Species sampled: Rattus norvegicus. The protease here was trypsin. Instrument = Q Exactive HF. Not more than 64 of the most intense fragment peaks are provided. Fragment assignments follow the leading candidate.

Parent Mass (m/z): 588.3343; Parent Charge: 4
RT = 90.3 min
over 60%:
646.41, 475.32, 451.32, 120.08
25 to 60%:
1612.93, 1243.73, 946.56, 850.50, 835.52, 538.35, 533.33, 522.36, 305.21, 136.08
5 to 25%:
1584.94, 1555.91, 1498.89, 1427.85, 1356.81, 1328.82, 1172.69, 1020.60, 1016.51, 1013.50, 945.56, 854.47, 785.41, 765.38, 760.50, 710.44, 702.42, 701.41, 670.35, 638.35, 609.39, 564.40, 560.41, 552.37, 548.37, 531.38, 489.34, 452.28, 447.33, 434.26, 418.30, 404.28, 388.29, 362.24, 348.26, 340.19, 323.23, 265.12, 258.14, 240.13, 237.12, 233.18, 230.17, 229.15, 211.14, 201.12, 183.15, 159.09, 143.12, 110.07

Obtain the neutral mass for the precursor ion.
Taking the proton mass 1.00728 off the m/z and then multiplying by 4 gives 2349.308 Da.

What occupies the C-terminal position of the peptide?
K, that is, lysine.

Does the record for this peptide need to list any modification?
Yes, record a TMTpro tag on the N-terminus and a TMTpro tag on K16.

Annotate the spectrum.
m/z 120.08: F immonium
m/z 136.08: Y immonium
m/z 240.13: int GVT-H2O
m/z 258.14: int GVT
m/z 305.21: intact tag
m/z 404.28: b1
m/z 451.32: y1
m/z 522.36: y2
m/z 533.33: b2
m/z 609.39: y3
m/z 646.41: b3
m/z 710.44: y4
m/z 850.50: b5
m/z 1020.60: b7

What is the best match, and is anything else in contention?
[TMTpro]-VELFGLGVTYEQTSAK[TMTpro]
Conf.: 99%

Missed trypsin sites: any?
No missed sites.

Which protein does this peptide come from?
Microtubule-associated protein 2 (Map2, P15146), residues 990 to 1005.